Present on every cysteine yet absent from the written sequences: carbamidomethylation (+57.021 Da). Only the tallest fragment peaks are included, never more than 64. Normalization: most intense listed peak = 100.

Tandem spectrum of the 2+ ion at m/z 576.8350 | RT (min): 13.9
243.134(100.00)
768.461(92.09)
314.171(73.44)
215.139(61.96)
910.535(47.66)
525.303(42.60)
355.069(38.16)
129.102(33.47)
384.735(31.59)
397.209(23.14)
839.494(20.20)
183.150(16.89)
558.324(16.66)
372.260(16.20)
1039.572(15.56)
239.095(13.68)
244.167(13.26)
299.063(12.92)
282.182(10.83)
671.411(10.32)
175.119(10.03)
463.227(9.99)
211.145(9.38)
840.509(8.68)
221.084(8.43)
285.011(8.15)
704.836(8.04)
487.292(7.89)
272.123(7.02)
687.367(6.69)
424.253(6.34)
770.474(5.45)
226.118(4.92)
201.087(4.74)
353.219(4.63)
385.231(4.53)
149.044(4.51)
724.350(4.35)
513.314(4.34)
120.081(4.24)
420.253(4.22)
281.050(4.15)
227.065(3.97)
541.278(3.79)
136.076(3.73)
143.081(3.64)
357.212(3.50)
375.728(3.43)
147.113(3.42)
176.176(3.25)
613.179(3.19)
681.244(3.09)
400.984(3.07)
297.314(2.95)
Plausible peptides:
#1 IEAAPVAEKPK (0.99)
Elemental formula: C52H89N13O16
Theoretical neutral mass: 1151.6550 Da
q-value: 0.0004
Stretches of unproven order: V6-E8
Explained peaks: y1 +K at 147.113, y2 +P at 244.167, y3 +K at 372.260, y6 +VAE at 671.411, y7 +P at 768.461, y7^2+ at 384.735, y8 +A at 839.494, y8^2+ at 420.253, y9 +A at 910.535, y10 +E at 1039.572, b2 +IE at 243.134, b3 +A at 314.171, y1-H2O at 129.102, y7-H2O^2+ at 375.728, a2 at 215.139, internal AA at 143.081, internal EA at 201.087, internal EAA at 272.123, internal PVAE at 397.209, internal PVAEK at 525.303

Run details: The peptides result from digestion with trypsin. The instrument in this experiment was Q Exactive HF.